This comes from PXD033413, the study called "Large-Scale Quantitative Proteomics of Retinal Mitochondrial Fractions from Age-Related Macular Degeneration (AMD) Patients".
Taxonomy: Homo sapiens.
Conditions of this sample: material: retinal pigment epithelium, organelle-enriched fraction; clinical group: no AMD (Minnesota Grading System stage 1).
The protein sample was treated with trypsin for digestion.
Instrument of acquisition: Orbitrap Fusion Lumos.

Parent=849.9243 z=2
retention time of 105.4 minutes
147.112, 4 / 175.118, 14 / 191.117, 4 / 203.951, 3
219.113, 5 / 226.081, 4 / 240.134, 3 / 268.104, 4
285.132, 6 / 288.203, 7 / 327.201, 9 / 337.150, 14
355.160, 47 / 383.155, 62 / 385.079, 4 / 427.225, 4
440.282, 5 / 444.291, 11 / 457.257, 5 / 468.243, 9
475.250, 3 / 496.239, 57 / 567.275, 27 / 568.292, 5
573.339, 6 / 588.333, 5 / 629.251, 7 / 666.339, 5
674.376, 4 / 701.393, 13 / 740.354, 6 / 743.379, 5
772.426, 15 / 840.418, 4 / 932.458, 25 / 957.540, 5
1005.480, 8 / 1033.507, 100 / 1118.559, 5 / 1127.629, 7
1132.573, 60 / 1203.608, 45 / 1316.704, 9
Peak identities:
ion	m/z
y1	175.118
y2	288.203
y4	444.291
y5	573.339
y6	701.393
y7	772.426
y8	932.458
y9	1033.507
y10	1132.573
y11	1203.608
y12	1316.704
b4	383.155
b5	496.239
b6	567.275
b7	666.339
a4	355.160
a5	468.243
Ranked matches:
- (pyro)-QDGVLAVTC(cam)AQEGVIR [high]
Share of listed intensity explained: 79% | Bonds covered: 11 of 15 | Protein: Acyl-coenzyme A thioesterase 8 (ACOT8, O14734) | Species: Homo sapiens | Neutral mass: 1697.834 Da